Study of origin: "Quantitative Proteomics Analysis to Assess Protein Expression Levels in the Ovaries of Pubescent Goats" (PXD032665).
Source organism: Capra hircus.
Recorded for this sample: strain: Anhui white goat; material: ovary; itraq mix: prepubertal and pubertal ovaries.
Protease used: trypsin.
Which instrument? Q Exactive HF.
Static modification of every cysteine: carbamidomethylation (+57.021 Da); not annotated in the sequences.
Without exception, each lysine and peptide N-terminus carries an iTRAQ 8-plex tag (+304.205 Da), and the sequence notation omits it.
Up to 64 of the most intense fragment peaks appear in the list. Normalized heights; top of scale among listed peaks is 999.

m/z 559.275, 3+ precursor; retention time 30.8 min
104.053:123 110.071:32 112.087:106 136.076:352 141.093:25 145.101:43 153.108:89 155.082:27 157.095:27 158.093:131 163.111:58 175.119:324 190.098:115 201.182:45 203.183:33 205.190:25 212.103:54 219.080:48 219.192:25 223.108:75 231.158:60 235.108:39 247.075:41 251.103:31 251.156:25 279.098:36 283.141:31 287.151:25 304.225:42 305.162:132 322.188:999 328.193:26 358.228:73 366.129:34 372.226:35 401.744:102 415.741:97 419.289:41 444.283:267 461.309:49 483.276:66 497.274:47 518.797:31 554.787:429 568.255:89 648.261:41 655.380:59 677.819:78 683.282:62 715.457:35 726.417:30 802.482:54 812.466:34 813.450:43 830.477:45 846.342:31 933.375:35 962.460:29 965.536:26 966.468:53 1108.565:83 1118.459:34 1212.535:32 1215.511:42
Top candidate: RPGGASYDMDFR
Posterior probability: 0.99
Lower-ranked matches: none in contention
Modifications: only the fixed ones
Molecular formula: C65[13C]7H110N21[15N]O22S
Intensity explained: 74%
Backbone bonds with an ion: 8 of 11
Source protein: Inter-alpha-trypsin inhibitor heavy chain 4 (ITIH4, A0A452EHT7)
Observed mass: 1674.803 Da
Residues whose order the peaks leave open: G3-A5, M9-D10
What each peak is:
104.05	immonium M
112.09	immonium R-NH3
136.08	immonium Y
155.08	internal PG
158.09	y1-NH3
175.12	y1
212.10	internal PGG
219.08	internal DM-CO
223.11	internal SY-CO
231.16	b1^2
247.08	internal DM
251.10	internal SY
279.10	internal YD
283.14	internal PGGA
305.16	y2-NH3
322.19	y2
328.19	b4-NH3^2
366.13	internal SYD
372.23	b5^2
415.74	b6^2
461.31	b1
497.27	b7^2
554.79	b8^2
568.26	y4
655.38	b4-NH3
677.82	b10^2
683.28	y5
726.42	b5-NH3
802.48	a6
812.47	b6-H2O
813.45	b6-NH3
830.48	b6
846.34	y6
933.38	y7
1108.57	b8
1118.46	y10
1215.51	y11